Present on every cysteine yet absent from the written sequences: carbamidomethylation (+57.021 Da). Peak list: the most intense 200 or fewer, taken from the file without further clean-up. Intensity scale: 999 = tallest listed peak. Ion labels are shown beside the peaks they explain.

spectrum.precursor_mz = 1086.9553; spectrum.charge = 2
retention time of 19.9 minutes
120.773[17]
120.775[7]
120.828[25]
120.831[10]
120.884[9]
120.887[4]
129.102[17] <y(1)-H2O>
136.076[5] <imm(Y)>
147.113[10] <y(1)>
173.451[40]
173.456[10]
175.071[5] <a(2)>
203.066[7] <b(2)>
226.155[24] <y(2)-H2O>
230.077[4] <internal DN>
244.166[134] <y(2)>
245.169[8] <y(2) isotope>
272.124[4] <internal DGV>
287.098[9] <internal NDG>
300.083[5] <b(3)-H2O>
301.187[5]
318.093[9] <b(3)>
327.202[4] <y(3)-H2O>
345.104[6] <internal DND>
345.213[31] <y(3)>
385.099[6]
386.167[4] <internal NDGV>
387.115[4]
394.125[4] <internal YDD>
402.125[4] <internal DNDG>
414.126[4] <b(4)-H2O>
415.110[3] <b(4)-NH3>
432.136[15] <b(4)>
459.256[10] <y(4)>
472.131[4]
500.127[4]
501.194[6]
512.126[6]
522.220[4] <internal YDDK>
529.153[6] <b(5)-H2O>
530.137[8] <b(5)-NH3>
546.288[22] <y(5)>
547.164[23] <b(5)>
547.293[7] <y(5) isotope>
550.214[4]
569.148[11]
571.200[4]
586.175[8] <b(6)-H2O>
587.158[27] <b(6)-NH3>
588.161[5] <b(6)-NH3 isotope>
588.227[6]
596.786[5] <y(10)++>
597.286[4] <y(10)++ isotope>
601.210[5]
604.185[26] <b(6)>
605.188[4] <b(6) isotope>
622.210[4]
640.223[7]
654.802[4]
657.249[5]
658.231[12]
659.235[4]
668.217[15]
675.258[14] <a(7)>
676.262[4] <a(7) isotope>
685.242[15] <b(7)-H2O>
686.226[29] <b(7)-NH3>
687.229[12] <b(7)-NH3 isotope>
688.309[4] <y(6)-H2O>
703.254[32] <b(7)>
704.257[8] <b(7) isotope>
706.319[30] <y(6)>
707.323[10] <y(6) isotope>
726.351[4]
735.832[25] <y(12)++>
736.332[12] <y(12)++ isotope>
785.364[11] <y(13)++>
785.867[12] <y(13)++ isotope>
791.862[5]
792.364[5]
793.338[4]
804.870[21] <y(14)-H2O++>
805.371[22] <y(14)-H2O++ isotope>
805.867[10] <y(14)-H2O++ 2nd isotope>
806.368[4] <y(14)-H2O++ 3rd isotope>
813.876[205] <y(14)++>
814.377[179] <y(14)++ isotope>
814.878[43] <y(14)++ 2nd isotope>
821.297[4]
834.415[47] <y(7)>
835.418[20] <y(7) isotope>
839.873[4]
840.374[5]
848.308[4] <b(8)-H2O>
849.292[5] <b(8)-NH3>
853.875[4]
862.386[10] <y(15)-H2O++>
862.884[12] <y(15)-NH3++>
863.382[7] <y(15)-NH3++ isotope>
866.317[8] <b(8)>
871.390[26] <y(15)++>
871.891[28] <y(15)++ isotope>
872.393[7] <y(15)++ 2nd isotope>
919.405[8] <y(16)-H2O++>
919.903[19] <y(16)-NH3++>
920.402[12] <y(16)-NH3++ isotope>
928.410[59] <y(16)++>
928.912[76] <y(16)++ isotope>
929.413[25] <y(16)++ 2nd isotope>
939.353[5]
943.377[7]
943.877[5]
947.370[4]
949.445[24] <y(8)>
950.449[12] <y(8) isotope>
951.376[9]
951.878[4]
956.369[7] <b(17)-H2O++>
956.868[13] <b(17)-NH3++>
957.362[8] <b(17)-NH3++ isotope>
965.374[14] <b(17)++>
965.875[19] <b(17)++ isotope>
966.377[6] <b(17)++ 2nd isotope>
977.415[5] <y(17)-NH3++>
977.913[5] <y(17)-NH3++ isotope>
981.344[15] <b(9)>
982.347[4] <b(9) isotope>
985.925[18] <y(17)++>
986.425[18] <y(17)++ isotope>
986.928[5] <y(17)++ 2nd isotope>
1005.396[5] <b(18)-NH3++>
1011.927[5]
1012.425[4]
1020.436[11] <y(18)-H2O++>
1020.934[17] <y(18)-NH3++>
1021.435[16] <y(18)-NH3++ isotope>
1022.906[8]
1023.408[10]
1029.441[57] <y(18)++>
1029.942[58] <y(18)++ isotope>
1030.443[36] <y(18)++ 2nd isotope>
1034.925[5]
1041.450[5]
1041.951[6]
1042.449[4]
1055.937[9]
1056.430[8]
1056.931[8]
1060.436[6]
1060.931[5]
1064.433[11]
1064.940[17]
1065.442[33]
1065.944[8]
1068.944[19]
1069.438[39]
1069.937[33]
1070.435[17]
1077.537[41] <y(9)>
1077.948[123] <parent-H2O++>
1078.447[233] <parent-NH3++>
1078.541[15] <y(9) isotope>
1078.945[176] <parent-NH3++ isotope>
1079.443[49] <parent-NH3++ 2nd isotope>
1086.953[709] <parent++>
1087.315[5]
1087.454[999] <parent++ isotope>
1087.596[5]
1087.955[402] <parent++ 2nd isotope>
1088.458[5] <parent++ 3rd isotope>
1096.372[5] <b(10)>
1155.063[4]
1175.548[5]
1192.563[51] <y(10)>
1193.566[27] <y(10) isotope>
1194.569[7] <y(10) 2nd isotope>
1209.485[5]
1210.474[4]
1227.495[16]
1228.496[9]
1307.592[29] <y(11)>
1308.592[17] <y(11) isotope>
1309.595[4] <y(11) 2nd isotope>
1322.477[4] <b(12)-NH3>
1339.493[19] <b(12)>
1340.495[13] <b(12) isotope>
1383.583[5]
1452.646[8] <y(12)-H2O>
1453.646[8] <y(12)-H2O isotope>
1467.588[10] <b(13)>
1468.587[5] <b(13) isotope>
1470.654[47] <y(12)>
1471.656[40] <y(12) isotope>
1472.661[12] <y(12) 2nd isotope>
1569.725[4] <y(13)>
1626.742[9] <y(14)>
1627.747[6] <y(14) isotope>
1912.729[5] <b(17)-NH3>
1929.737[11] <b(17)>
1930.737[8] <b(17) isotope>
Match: DSDNDGVYDDKDKCSNTPK (confident)
Modified residues: only the fixed ones; Cleavages seen: 18 of 18; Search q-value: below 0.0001; Precursor neutral mass: 2171.896 Da

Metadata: The study covers Sulfurospirillum multivorans and Sulfurospirillum cavolei NBRC 109482. Sample conditions: material: cells; extract: crude extract, short SDS gel cleanup. Enzyme: trypsin. Precursors were fragmented using HCD; instrument: Orbitrap Fusion.